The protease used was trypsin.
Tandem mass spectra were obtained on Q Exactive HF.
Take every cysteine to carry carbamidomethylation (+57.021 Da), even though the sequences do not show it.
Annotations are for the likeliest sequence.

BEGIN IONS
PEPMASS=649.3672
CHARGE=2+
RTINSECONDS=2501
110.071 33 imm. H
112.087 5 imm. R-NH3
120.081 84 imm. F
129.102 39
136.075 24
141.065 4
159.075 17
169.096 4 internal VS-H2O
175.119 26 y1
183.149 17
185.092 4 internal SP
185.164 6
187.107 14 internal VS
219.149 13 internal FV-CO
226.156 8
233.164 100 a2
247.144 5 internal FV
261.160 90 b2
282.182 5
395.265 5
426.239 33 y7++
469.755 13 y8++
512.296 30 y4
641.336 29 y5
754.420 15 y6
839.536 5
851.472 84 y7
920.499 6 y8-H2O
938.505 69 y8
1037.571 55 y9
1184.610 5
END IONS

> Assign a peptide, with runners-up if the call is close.
IFVSPIEHTVR (prob. 0.99)

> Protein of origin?
Nitrogen regulatory protein P-II (SAMN04488557_3300, A0A1I7NSQ5, Hyphomicrobium facile), residues 91 to 101.

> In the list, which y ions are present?
y1, y4, y5, y6, y7, y8 and y9.